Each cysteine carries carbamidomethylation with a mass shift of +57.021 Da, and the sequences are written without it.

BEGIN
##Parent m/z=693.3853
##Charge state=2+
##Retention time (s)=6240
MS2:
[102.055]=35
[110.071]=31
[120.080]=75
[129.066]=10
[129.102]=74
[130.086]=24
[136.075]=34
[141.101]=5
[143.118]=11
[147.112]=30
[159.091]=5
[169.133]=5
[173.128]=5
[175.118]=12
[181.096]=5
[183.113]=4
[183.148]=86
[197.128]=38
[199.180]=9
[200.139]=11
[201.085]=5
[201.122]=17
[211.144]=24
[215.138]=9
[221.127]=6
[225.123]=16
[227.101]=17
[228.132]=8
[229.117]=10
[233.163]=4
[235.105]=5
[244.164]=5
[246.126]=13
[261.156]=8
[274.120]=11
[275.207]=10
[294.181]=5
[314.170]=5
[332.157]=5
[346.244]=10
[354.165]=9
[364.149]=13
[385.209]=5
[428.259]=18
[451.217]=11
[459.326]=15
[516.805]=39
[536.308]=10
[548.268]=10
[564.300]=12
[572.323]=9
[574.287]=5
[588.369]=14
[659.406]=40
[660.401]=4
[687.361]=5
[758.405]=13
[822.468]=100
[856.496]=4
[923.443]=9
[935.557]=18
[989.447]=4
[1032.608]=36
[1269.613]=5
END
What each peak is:
- y1, 147.112
- y2, 275.207
- y3, 346.244
- y4, 459.326
- y5, 588.369
- y6, 659.406
- y7, 822.468
- y8, 935.557
- y9, 1032.608
- y9^2+, 516.805
- b2, 225.123
- b3, 354.165
- b4, 451.217
- b5, 564.300
- y1-H2O, 129.102
- y1-NH3, 130.086
- y10-H2O^2+, 572.323
- a2, 197.128
- a5, 536.308
- PI-CO internal, 183.148
- AK internal, 200.139
- AE internal, 201.085
- PI internal, 211.144
- EP internal, 227.101
- YA internal, 235.105
- AEL internal, 314.170
- YAE internal, 364.149
- AELA internal, 385.209
- PIYAE internal, 574.287
- imm E, 102.055
- imm Y, 136.075
Interpretation: [-17.0265]-QIEPIYAELAKK 99%
Elemental formula: C65H104N14O19; Precursor error: -3.0 ppm; Cleavages seen: 10 of 11; Protein: Protein disulfide-isomerase (MEDL_18638, A0A8S3RB33); Protein's organism: Mytilus edulis

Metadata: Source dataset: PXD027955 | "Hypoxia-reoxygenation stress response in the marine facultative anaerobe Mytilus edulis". Source species: Mytilus edulis. Sample details: material: digestive gland mitochondria; extract: phosphoprotein enrichment; treatment: hypoxia-reoxygenation (10 min anoxia, 15 min reoxygenation). Digestion protease: trypsin. Source instrument: Q Exactive.